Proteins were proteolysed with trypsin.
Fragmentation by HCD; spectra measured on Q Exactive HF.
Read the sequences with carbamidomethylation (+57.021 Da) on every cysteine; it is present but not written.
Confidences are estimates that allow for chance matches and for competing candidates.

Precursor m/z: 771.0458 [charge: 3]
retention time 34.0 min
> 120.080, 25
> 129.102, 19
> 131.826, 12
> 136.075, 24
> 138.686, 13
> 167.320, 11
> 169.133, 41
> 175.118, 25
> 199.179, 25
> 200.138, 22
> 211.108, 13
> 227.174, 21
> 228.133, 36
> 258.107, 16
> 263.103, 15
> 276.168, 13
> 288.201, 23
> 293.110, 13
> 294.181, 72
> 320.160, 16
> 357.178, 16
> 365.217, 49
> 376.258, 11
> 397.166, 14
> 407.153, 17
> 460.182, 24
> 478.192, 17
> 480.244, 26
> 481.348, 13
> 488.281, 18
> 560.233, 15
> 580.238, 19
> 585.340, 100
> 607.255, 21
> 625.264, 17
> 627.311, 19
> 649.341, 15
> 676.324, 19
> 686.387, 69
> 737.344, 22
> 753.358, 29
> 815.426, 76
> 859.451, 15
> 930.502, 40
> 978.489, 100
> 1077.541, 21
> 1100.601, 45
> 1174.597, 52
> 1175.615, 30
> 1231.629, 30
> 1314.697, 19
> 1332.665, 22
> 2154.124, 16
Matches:
1) VQEGVYVGM(ox)TGPVYETPAEIR (confidence 0.99)
Formula: C102H159N25O34S
Theoretical neutral mass: 2310.1202 Da
Bonds covered: 14 of 20
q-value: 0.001
Neutral mass: 2310.116 Da
Ions assigned: 585.340: y5 | 978.489: y8 | 815.426: y7 | 686.387: y6 | 1174.597: y10 | 228.133: b2 | 1231.629: y11 | 175.118: y1 | 136.075: imm. Y | 288.201: y2 | 1332.665: y12 | 200.138: a2 | 1077.541: y9 | 676.324: b6 | 488.281: y4 | 320.160: int(GVY) | 357.178: b3 | 258.107: int(QE) | 397.166: b4-NH3 | 211.108: b2-NH3 | 293.110: int(YE)